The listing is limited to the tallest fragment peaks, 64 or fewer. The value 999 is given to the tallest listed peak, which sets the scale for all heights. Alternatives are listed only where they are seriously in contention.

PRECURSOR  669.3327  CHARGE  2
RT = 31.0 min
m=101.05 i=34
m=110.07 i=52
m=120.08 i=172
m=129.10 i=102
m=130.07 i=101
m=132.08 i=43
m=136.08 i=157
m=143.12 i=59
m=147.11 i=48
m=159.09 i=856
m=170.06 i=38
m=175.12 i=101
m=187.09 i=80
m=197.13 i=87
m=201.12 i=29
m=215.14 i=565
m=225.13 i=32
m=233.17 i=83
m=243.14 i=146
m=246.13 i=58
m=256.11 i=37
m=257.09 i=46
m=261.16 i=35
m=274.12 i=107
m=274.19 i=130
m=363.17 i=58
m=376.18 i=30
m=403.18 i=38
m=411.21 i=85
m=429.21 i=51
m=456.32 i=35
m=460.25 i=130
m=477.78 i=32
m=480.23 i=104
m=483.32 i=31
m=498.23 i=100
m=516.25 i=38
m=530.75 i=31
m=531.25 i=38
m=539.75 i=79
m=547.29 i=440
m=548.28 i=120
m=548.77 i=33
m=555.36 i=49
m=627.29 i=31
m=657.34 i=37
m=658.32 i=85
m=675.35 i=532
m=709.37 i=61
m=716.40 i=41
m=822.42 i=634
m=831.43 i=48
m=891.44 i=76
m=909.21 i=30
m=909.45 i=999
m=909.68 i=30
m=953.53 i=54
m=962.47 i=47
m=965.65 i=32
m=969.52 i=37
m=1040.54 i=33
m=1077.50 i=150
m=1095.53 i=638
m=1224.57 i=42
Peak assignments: y1 = 175.12, y2 = 274.19, y4 = 460.25, y5 = 547.29, y6 = 675.35, y7 = 822.42, y8 = 909.45, y9 = 1095.53, b2 = 243.14, b3 = 429.21, b4 = 516.25, y6-H2O = 657.34, y6-NH3 = 658.32, y8-H2O = 891.44, y9-NH3^2 = 539.75, b2-H2O = 225.13, b3-H2O = 411.21, b4-H2O = 498.23, a2 = 215.14, int(WS-CO) = 246.13, int(WS-H2O) = 256.11, int(WS) = 274.12, int(SFQ) = 363.17, imm. F = 120.08, imm. W = 159.09
Ranking:
  EIWSFQSGEVR, almost certain
PTMs: none
Formula: C60H88N16O19
Error: +7.2 ppm
Bonds covered: 8 of 10
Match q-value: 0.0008
Protein match: Uncharacterized protein (C3Y92_13425, A0A4P6HS49)
Observed mass: 1336.651 Da
Order taken from the database: E1-I2, G8-E9

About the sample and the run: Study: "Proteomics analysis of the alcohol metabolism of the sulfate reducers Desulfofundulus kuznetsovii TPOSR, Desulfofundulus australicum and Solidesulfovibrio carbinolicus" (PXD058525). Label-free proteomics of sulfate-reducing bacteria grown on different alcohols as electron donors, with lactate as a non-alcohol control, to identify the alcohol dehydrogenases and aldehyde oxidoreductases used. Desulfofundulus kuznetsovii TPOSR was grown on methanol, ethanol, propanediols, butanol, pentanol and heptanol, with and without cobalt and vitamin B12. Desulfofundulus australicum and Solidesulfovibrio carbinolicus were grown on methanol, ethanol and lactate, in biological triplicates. Sample conditions: material: cells; genotype: wild type; treatment: electron donor: methanol; dose: 20 mM; medium: sulfate basal medium with cobalt and vitamin B12; time: mid-exponential phase. The digest was prepared with trypsin. Peptides were fragmented with HCD and the spectra were recorded on Orbitrap Exploris 480.